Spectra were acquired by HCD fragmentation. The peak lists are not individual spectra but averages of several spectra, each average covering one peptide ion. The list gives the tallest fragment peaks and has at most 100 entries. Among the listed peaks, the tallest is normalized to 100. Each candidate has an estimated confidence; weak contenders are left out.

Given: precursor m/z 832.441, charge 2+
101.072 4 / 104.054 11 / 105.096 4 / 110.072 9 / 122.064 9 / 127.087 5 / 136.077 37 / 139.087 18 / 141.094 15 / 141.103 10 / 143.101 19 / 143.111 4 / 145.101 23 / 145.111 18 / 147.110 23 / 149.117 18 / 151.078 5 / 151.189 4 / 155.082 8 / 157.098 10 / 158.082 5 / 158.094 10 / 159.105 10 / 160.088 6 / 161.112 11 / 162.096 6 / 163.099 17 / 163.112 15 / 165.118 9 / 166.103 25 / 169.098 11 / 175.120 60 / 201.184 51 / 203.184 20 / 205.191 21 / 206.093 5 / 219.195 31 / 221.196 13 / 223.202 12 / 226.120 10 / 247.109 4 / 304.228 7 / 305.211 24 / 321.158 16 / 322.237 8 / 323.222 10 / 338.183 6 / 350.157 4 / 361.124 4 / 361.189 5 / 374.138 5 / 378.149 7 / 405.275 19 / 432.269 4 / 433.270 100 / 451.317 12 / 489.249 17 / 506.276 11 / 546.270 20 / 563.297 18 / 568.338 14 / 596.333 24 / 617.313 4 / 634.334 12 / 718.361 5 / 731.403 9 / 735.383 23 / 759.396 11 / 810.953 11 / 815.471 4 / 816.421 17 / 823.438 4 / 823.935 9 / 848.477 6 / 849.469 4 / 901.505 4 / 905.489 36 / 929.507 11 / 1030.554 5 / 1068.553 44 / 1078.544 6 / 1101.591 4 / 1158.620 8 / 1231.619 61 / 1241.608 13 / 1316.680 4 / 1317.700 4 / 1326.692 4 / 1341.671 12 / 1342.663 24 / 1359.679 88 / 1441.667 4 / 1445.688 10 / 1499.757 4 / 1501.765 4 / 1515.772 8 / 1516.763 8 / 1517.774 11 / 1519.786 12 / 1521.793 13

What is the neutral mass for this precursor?
1662.867 Da, from (m/z − 1.00728) × 2.

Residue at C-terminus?
Residue: arginine (R).

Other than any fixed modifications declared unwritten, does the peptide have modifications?
Yes, specifically an iTRAQ 8-plex tag on the N-terminus.

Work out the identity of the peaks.
101.072 is imm. Q, 127.087 is internal GP-CO, 136.077 is imm. Y, 141.103 is internal PA-CO, 155.082 is internal GP, 158.094 is y1-NH3, 169.098 is internal PA, 175.120 is y1, 226.120 is internal AGP, 305.211 is cleaved tag, 321.158 is y2-NH3, 338.183 is y2, 405.275 is a1, 433.270 is b1, 489.249 is y4-NH3, 506.276 is y4, 546.270 is y5-NH3, 563.297 is y5, 568.338 is a2, 596.333 is b2, 617.313 is y6-NH3, 634.334 is y6, 718.361 is y7-NH3, 731.403 is a3, 735.383 is y7, 759.396 is b3, 816.421 is b4, 823.438 is parent-H2O^2, 823.935 is parent-NH3^2, 848.477 is y8, 849.469 is y8 13C, 901.505 is a5, 905.489 is y9, 929.507 is b5, 1030.554 is b6, 1068.553 is y10, 1101.591 is b7, 1158.620 is b8, 1231.619 is y11, 1326.692 is b10

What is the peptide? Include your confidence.
[+304.2054]-QYYGITAGPAYR
Estimated probability: 0.99
Alternatives: none found

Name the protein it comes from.
Outer membrane protein X (ompX, P0A917), residues 84 to 95.

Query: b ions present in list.
b1, b2, b3, b4, b5, b6, b7, b8 and b10.